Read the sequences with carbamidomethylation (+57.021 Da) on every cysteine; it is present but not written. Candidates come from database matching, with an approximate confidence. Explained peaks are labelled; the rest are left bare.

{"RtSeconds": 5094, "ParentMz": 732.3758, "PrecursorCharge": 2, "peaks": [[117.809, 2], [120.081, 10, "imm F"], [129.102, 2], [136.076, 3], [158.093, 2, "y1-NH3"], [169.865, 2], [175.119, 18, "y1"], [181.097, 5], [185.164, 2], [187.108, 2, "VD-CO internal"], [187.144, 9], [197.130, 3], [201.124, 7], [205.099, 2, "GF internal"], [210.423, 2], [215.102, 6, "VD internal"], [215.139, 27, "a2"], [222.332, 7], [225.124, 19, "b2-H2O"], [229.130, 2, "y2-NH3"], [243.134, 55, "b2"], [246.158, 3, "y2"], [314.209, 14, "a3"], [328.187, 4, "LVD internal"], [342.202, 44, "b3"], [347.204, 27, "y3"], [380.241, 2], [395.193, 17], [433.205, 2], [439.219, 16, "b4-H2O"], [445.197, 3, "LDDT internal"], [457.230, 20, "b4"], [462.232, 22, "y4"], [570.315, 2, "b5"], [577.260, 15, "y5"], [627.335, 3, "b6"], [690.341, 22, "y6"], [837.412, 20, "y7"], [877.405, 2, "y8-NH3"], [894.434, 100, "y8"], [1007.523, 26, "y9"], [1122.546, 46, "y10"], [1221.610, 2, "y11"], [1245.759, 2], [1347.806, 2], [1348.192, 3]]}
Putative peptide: (fo)-TLVDIGFLDDTAR
Match confidence: 90%
PTMs: formylation on the N-terminus | Molecular formula: C64H102N16O23 | Matched intensity: 88% | Cleavages seen: 11 of 12 | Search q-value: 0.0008 | Source protein: Saccharopine dehydrogenase [NADP(+), L-glutamate-forming] (SMACR_02595, A0A8S9A061) | Location: 250-262 | Species: Sordaria macrospora | Neutral mass: 1462.737 Da | Order taken from the database: T1-L2

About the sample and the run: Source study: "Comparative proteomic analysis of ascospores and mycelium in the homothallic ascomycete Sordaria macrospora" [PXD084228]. The sample under study is from Sordaria macrospora. Recorded for this sample: genotype: wild type; medium: SWG medium. Digestion was done with trypsin. Fragmentation was carried out by HCD, with Q Exactive HF as the instrument.